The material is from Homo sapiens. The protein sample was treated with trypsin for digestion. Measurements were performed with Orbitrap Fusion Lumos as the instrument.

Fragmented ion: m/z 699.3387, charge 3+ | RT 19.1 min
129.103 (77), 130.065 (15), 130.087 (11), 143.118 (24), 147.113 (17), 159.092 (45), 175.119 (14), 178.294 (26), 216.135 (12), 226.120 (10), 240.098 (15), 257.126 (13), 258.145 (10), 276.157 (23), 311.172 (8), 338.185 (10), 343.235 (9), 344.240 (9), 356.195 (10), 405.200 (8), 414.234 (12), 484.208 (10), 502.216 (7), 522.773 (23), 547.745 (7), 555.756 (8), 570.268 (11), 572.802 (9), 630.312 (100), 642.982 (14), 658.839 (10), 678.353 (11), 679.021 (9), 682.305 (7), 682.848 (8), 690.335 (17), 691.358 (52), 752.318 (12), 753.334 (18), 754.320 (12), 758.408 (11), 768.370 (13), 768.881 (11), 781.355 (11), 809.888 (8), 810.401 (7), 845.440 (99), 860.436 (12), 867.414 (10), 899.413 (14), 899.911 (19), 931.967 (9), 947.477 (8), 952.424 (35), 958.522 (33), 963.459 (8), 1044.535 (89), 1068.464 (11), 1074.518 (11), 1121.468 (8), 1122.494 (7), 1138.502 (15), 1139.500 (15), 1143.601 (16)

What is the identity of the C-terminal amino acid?
Residue: lysine (K).

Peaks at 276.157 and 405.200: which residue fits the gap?
Gap 129.043: glutamate (E), residue mass 129.043.

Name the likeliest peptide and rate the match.
GLKDM(+15.99)GYGNWISKPQEEK
Probability correct: 99%
Runners-up: none in contention

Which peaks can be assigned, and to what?
129.10 -> y1-H2O; 130.09 -> y1-NH3; 143.12 -> a2; 147.11 -> y1; 159.09 -> Imm-W; 216.14 -> int SK; 226.12 -> int PQ; 258.15 -> y2-H2O; 276.16 -> y2; 405.20 -> y3; 414.23 -> b4; 484.21 -> int PQEE; 572.80 -> y9^2; 630.31 -> y5; 758.41 -> y6; 781.36 -> b7; 845.44 -> y7; 867.41 -> y15-CH4SO^2; 899.41 -> y15^2; 899.91 -> y15^2 isotope; 952.42 -> b9; 958.52 -> y8; 963.46 -> y16^2; 1121.47 -> b10-NH3; 1138.50 -> b10; 1139.50 -> b10 isotope

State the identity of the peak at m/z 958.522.
Peak m/z 958.522 -> y8: the last 8 residues (ISKPQEEK), charge 1+.

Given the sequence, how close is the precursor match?
From the calculated m/z, 699.3421, an error of -4.8 ppm follows.

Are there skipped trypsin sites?
No cut occurred after K3, so the count is 1.

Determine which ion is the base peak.
What appears at m/z 630.312 is y5, namely the last 5 residues (PQEEK), charge 1+.